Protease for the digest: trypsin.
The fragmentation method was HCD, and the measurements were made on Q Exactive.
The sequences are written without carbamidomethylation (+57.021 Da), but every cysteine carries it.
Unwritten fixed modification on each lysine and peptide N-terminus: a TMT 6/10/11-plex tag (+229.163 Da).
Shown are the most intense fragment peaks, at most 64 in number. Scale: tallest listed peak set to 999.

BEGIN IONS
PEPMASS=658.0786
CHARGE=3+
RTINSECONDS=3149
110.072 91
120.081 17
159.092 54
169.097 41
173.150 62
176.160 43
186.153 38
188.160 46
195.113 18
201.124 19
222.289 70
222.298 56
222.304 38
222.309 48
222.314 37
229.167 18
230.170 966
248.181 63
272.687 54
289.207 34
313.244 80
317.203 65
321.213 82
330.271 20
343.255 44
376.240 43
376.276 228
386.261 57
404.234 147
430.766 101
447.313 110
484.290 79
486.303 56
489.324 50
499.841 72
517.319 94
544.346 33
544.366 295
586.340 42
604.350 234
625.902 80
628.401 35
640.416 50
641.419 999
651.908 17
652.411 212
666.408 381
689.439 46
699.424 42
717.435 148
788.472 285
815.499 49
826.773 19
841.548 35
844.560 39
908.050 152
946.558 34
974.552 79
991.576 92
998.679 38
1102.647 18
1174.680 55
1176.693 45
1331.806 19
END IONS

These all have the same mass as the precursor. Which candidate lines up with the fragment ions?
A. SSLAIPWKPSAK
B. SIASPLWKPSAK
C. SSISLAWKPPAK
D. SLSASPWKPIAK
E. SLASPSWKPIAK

Pick C, SSISLAWKPPAK.

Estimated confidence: confident, 99%
Peak annotations: 376.276 -> y1; 447.313 -> y2; 544.366 -> y3; 272.687 -> y3 2+; 641.419 -> y4; 321.213 -> y4 2+; 998.679 -> y5; 499.841 -> y5 2+; 628.401 -> y7 2+; 317.203 -> b1; 404.234 -> b2; 517.319 -> b3; 604.350 -> b4; 717.435 -> b5; 788.472 -> b6; 974.552 -> b7; 1331.806 -> b8; 666.408 -> b8 2+; 586.340 -> b4-H2O; 699.424 -> b5-H2O; 289.207 -> a1; 376.240 -> a2; 489.324 -> a3; 689.439 -> a5; 946.558 -> a7; 169.097 -> internal PA; 195.113 -> internal PP; 201.124 -> internal SI; 544.346 -> internal WK; 159.092 -> immonium W; 230.170 -> intact tag